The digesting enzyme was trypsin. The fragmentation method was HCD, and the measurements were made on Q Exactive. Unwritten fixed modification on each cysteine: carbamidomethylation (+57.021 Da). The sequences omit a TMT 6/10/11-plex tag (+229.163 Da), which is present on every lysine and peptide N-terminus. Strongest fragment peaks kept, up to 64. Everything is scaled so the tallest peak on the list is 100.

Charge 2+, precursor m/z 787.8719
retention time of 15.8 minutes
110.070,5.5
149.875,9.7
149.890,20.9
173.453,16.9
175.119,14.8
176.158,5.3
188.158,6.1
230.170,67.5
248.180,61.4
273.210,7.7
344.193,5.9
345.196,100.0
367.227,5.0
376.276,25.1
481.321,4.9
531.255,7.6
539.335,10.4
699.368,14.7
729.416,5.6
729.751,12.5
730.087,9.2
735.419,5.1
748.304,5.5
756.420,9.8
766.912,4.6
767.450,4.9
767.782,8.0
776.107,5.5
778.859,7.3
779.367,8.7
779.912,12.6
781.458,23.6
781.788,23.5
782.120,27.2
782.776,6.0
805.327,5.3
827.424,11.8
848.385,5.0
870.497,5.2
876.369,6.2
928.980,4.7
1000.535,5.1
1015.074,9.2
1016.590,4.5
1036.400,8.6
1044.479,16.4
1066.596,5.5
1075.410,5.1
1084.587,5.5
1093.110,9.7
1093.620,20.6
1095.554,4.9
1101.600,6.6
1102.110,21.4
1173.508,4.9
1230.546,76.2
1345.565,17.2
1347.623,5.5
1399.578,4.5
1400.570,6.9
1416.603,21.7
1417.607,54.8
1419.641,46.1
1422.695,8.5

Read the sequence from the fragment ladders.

The precursor's neutral mass is 1573.729 Da, given m/z 787.8719 and charge 2+.

The y ladder begins at 19.018 (water plus a proton) and is read from the C-terminus:
y1 376.276: +357.258 = K(+229.16)
y2 539.335: +163.059 = Y
y3 699.368: +160.033 = C(+57.02)
y(n) 827.424: +128.056 = tentatively Q, or A + G, order unknown
y(n) 1044.479: +217.055 = tentatively C(+57.02) + G, order unknown
y(n) 1173.508: +129.029 = E
y(n) 1230.546: +57.038 = G
What is left from the last y ion to MH+: 344.19 = a gap consistent with D, after taking off the terminal +229.16

b ions read from the N-terminal end; the starting point is a proton (1.007):
b1 345.196: +344.189 = a gap consistent with D, after taking off the terminal +229.16
b3 531.255: +186.059 = tentatively A + D, or E + G, order unknown
b5 748.304: +217.049 = tentatively C(+57.02) + G, order unknown
b6 805.327: +57.023 = G
b7 876.369: +71.042 = A
b8 1036.400: +160.031 = C(+57.02)
From the final b ion to the whole peptide (MH+ minus water): 520.33 = tentatively K(+229.16) + Y, order unknown

Sequence with mass gaps: [344.189]GE[217.049]GACYK.

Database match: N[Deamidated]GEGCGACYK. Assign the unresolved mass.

Gap 344.189 -> [TMT6plex]-N[Deamidated] (344.190)
Gap 217.049 -> GC[Carbamidomethyl] (217.052)
The whole peptide comes to 1573.727 Da, against 1573.729 measured.

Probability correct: 99%
Fragment matches:
| m/z | ion |
|---|---|
| 230.170 | whole tag |
| 345.196 | b_1 |
| 376.276 | y_1 |
| 531.255 | b_3 |
| 539.335 | y_2 |
| 699.368 | y_3 |
| 748.304 | b_5 |
| 778.859 | prec-18^2 |
| 779.367 | prec-17^2 |
| 805.327 | b_6 |
| 827.424 | y_5 |
| 876.369 | b_7 |
| 1036.400 | b_8 |
| 1044.479 | y_7 |
| 1173.508 | y_8 |
| 1230.546 | y_9 |